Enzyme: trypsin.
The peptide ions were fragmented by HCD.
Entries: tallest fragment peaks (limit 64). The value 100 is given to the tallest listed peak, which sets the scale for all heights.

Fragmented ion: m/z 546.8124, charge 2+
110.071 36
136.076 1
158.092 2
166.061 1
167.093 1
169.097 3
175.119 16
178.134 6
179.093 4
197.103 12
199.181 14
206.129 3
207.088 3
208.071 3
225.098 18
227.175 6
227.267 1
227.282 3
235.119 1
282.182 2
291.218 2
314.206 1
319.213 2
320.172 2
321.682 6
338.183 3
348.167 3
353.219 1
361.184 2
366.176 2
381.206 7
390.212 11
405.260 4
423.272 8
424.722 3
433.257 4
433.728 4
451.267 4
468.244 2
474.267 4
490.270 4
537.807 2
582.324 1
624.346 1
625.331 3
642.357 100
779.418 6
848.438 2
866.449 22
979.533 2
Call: LLSHPAIADR (firm)
PTMs: none | Formula: C48H81N15O14 | Share of listed intensity explained: 89% | Bonds covered: 7 of 9 | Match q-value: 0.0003 | Order not fixed by the main ion series: P5-A6, A8-D9
Annotation: y1 (175.119); y3 (361.184); y4 (474.267); y6 (642.357); y6^2 (321.682); y7 (779.418); y7^2 (390.212); y8 (866.449); y8^2 (433.728); y9 (979.533); y9^2 (490.270); b2 (227.175); b3 (314.206); b4 (451.267); y1-NH3 (158.092); y6-H2O (624.346); y6-NH3 (625.331); y7-H2O^2 (381.206); y8-H2O (848.438); y8-H2O^2 (424.722); b4-H2O (433.257); a2 (199.181); a4 (423.272); precursor-H2O^2 (537.807); internal PA (169.097); internal SH-CO (197.103); internal SH-H2O (207.088); internal SH (225.098); internal HP (235.119); internal PAI (282.182); internal LSH-H2O (320.172); internal LSH (338.183); internal PAIA (353.219); internal PAIAD (468.244); imm. H (110.071)